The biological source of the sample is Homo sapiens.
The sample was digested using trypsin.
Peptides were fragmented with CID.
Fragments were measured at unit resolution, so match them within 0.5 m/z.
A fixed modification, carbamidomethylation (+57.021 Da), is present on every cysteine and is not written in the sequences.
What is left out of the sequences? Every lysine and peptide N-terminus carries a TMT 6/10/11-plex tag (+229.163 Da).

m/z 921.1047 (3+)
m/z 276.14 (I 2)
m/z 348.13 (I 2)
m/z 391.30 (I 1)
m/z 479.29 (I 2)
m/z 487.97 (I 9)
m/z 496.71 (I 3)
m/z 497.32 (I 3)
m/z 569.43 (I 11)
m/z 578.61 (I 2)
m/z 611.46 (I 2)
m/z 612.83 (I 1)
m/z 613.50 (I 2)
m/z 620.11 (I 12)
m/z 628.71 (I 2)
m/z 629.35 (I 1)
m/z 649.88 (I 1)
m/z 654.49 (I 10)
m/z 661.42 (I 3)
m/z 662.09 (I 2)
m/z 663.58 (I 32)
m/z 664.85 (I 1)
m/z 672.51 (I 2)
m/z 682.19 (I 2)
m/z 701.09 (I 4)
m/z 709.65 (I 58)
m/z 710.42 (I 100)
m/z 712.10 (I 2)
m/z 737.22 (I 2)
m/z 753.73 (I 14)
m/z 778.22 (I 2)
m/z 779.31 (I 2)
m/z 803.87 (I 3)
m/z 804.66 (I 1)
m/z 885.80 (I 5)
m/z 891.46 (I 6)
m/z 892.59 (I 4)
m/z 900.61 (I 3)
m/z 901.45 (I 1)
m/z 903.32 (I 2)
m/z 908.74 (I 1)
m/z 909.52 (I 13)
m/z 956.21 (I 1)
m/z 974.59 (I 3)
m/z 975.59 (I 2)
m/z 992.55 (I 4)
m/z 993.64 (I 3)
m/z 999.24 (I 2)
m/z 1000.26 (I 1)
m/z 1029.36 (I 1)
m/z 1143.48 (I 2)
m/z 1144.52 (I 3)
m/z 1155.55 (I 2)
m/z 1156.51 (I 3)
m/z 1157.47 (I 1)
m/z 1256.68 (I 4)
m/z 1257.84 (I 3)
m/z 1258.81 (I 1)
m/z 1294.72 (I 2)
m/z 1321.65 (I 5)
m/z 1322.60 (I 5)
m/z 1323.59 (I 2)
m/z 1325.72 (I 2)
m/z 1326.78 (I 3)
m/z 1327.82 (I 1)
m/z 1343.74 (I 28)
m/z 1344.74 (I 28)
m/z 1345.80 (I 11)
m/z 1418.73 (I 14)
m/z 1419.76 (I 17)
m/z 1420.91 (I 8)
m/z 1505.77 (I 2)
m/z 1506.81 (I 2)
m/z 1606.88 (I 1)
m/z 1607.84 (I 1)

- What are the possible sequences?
  FTEGNITYTSPPPQFDSCVDTR
Confidence in the match: very high, 99%
Other possibilities: none found

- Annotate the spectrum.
  y11 = 1321.65 | y11++ = 661.42 | y12 = 1418.73 | y12++ = 709.65 | y13++ = 753.73 | y14++ = 803.87 | b6 = 891.46 | b8 = 1155.55 | b9 = 1256.68 | b10 = 1343.74 | y12-H2O++ = 701.09 | b7-H2O = 974.59 | b7-H2O++ = 487.97 | b10-H2O = 1325.72 | b10-NH3 = 1326.78 | b10-H2O++ = 663.58 | b11-H2O++ = 712.10 | b6 iso1 = 892.59 | b7-H2O iso1 = 975.59 | b9 iso1 = 1257.84 | y11 iso1 = 1322.60 | b10-NH3 iso1 = 1327.82 | b10 iso1 = 1344.74

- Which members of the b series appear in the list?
  b6, b8, b9 and b10.

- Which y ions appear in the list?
  y11, y12, y13 and y14.